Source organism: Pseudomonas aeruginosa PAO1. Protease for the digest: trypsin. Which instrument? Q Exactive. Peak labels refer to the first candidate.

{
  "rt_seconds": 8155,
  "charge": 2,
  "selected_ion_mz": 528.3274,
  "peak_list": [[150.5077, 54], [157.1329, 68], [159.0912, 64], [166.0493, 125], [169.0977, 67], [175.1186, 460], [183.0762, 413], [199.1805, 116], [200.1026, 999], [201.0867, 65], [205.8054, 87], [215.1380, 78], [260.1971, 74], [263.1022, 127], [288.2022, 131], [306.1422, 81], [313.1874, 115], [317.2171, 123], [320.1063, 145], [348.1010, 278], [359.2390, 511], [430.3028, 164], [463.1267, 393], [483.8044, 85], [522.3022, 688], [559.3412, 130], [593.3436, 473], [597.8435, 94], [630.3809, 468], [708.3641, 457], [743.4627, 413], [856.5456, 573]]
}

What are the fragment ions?
y2 at 260.20; y3 at 317.22; y4 at 430.30; y5 at 559.34; y6 at 630.38; y7 at 743.46; y8 at 856.55; b2 at 200.10; b3 at 313.19; y9-H2O++ at 483.80; b2-NH3 at 183.08; internal AE at 201.09

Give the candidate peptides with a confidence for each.
AQLIAELGLK
Match confidence: confident

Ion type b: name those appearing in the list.
b2 and b3.

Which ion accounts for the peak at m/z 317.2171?
Peak m/z 317.2171 -> y3: the last 3 residues (GLK), charge 1+.